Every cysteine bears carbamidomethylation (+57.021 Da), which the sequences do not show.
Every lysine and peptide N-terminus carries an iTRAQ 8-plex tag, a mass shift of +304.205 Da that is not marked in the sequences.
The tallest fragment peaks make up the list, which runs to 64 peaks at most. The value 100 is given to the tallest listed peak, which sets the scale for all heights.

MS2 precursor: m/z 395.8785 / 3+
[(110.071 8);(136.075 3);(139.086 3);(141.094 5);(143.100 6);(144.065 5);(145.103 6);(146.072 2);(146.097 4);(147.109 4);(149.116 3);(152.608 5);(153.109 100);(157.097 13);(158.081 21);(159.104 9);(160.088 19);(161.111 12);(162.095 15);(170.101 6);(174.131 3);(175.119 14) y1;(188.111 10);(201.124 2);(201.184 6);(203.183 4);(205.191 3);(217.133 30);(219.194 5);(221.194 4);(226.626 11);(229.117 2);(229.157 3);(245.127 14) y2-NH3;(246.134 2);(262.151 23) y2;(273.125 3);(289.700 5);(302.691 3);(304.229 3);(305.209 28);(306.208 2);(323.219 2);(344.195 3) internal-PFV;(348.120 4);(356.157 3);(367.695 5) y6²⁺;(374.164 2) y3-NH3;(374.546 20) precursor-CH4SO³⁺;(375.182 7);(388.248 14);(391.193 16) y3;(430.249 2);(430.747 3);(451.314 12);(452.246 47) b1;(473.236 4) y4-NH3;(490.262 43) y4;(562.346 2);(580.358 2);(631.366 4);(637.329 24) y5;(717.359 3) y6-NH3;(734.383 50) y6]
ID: M(ox)PFVESR
Estimated confidence: high
Next best: none
Monoisotopic mass: 1184.6166 Da; Precursor mass error: -2.5 ppm; Stretches of unproven order: none

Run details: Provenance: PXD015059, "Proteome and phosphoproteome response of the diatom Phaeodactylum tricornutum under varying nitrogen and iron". Sample source (organism): Phaeodactylum tricornutum. Experimental condition: material: cells. For digestion, trypsin was used. The instrument in this experiment was LTQ Orbitrap Velos.